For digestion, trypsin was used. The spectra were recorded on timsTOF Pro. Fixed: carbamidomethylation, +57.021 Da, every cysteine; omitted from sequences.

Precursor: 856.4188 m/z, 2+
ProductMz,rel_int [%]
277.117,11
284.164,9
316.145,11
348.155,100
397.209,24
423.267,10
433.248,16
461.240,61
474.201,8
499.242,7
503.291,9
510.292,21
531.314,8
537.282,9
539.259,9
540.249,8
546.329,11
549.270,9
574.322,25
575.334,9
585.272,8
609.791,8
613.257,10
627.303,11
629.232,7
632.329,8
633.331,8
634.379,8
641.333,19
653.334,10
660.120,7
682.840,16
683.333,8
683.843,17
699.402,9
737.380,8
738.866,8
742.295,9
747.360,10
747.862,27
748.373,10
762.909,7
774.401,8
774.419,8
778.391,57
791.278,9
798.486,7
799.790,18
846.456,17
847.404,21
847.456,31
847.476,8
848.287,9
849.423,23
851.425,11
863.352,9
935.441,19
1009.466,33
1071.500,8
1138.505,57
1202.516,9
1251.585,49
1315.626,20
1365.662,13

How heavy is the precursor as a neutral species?
Evaluating 2 × (m/z − 1.00728) gives 1710.823 Da.

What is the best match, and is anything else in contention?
{"AFEILECAHMIYSK": "confident"}

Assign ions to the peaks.
internal-FE (277.12), b3 (348.16), y3 (397.21), b4 (461.24), internal-LECA (474.20), y4 (510.29), a5 (546.33), b5 (574.32), y5 (641.33), y11²⁺ (682.84), y12²⁺ (747.36), y6 (778.39), precursor-H2O²⁺ (847.40), y7 (849.42), y8 (1009.47), b9 (1071.50), y9 (1138.51), b10 (1202.52), y10 (1251.59), b11 (1315.63)

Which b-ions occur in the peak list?
b3, b4, b5, b9, b10 and b11.

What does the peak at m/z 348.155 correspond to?
Assignment for m/z 348.155: b3, i.e. the first 3 residues (AFE), charge 1+.